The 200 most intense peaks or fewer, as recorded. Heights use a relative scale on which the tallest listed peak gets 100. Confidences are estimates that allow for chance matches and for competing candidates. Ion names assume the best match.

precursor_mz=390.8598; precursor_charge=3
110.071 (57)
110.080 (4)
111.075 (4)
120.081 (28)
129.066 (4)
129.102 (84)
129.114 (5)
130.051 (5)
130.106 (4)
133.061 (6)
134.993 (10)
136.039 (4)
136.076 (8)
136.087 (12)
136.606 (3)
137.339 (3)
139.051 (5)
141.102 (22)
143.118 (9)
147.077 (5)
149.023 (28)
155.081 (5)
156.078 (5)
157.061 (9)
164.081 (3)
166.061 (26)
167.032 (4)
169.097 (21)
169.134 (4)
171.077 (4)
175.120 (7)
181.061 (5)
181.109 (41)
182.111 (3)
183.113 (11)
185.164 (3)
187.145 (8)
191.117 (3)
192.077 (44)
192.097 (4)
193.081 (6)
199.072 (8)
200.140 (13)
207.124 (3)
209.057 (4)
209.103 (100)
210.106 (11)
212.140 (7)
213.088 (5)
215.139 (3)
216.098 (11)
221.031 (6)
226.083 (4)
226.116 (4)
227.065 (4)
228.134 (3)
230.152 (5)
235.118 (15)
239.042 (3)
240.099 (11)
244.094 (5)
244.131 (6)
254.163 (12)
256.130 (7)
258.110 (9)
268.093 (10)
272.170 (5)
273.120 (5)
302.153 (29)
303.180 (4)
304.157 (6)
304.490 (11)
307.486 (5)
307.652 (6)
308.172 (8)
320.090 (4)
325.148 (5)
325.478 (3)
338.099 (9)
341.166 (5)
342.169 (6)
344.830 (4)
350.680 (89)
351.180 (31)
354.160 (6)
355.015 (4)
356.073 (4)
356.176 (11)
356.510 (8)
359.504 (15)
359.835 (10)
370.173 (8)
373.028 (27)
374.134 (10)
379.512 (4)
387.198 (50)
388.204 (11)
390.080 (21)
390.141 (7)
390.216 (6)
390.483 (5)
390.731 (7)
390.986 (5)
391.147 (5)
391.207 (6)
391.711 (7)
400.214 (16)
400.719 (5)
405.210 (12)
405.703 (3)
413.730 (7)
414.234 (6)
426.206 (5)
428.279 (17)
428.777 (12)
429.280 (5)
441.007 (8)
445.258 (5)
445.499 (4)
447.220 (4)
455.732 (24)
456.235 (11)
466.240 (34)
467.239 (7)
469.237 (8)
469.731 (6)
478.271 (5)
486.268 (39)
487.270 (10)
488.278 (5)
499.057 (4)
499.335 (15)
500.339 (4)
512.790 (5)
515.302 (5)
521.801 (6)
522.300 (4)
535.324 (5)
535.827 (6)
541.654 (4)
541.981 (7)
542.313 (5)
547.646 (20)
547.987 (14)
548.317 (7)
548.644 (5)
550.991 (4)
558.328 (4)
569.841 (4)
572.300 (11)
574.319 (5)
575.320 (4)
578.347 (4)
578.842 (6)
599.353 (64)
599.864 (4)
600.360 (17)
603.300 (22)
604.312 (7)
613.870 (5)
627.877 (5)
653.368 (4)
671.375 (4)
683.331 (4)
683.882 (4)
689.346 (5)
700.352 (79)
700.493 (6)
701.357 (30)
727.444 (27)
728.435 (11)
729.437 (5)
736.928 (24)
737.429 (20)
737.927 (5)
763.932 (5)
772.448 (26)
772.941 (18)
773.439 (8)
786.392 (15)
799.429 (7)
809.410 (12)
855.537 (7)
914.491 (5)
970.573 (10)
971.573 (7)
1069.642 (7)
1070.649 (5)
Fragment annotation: 110.07 -> imm. H; 111.08 -> imm. H 13C; 129.07 -> y1-H2O; 129.11 -> imm. R; 130.05 -> y1-NH3; 136.08 -> imm. Y; 147.08 -> y1; 216.10 -> a2; 226.08 -> b2-H2O; 227.07 -> b2-NH3; 244.09 -> b2; 302.15 -> y4²⁺; 303.18 -> y2; 342.17 -> y5-NH3²⁺; 350.68 -> y5²⁺; 351.18 -> y5²⁺ 13C; 400.21 -> y6²⁺; 400.72 -> y6²⁺ 13C; 455.73 -> y7-NH3²⁺; 456.24 -> y7-NH3²⁺ 13C; 466.24 -> y3; 467.24 -> y3 13C; 603.30 -> y4; 683.33 -> y5-NH3; 700.35 -> y5; 701.36 -> y5 13C
Likeliest peptide: NEQVPHYRQ (prob. 0.99)
Calculated monoisotopic mass: 1169.5578 Da
Precursor mass error: -0.2 ppm
Explained intensity: 23%
Protein: Casein kinase II subunit beta (CSNK2B, P67870)
Residues: 40-48
Organism: Homo sapiens
Precursor neutral mass: 1169.558 Da
Stretches of unproven order: N1-E2

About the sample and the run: The study's record names Escherichia coli and Homo sapiens. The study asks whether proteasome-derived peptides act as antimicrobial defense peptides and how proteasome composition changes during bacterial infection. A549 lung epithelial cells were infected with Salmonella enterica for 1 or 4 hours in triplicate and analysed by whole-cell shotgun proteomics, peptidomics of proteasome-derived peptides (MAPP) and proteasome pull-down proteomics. The sample: strain: A549; material: cells. These are peptides measured without any protease digest. MS instrument: Orbitrap Exploris 480 | fragmentation: HCD.